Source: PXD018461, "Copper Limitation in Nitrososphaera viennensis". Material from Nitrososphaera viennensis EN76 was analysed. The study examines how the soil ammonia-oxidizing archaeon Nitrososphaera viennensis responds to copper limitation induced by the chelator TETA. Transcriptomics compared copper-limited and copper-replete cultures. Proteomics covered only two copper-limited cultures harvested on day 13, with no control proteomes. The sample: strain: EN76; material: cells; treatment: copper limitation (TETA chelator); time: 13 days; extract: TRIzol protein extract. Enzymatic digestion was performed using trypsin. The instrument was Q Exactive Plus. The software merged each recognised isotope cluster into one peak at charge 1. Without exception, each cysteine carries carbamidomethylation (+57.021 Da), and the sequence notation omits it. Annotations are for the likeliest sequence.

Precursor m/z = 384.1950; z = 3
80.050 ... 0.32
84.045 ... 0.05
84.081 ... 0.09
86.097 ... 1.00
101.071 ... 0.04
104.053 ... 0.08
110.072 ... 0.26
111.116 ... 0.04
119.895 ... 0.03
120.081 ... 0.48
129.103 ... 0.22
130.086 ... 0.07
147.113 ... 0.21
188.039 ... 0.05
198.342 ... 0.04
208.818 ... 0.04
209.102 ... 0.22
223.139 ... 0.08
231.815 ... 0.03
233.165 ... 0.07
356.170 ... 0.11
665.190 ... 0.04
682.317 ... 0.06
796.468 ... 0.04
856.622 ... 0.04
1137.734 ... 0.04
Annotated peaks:
- Imm-L/I, 86.097
- Imm-F, 120.081
- Imm-H, 110.072
- y1-H2O, 129.103
- int AH, 209.102
- y1, 147.113
- b6-H2O++, 356.170
- Imm-K-NH3, 84.081
- Imm-M, 104.053
- y1-NH3, 130.086
- a2, 233.165
- y5, 682.317
- Imm-E-H2O, 84.045
- Imm-Q, 101.071
First choice: LFAHMEFQK (0.90)
Elemental formula: C54H79N13O13S | Precursor error: -0.8 ppm | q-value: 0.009